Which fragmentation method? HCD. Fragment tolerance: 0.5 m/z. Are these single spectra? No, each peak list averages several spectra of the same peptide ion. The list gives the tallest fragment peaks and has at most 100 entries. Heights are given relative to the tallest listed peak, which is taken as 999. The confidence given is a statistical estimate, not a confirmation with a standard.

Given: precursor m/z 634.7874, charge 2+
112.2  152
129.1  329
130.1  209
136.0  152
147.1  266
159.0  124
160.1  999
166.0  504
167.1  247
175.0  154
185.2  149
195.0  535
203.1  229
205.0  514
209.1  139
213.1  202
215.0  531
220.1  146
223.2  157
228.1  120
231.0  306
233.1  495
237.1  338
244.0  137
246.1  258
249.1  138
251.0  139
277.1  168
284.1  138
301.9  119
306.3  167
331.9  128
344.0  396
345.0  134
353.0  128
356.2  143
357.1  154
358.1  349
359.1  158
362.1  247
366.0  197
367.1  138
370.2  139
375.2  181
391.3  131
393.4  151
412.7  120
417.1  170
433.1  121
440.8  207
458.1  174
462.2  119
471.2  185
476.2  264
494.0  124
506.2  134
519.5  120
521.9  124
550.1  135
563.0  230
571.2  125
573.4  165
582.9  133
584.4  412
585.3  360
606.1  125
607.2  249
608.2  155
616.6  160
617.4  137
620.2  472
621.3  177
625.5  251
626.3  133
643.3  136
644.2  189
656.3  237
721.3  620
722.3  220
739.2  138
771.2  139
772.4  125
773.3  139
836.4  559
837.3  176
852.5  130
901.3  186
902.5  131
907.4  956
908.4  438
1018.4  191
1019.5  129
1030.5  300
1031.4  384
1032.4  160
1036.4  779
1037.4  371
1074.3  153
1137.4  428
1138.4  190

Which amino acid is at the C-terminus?
That is lysine (K).

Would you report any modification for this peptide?
Negative.

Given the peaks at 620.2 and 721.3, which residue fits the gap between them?
Subtraction gives 101.1, which matches the residue mass of threonine (T) (101.0).

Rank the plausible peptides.
MTEADTGSTEVK - 0.99

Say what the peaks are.
907.4	y9
1036.4	y10
721.3	y7
836.4	y8
215.0	b2-H2O
205.0	a2
233.1	b2
620.2	y6
908.4	y9 M+1
1137.4	y11
344.0	b3-H2O
1037.4	y10 M+1
129.1	y1-H2O
147.1	y1
476.2	y4
246.1	y2
362.1	b3
722.3	y7 M+1
1018.4	y10-H2O
1138.4	y11 M+1
375.2	y3
621.3	y6 M+1
837.3	y8 M+1
1019.5	y10-H2O M+1
433.1	b4
228.1	y2-H2O

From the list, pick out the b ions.
b2, b3 and b4.

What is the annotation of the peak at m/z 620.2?
Ion y6 is the peak at m/z 620.2: the last 6 residues (GSTEVK), charge 1+.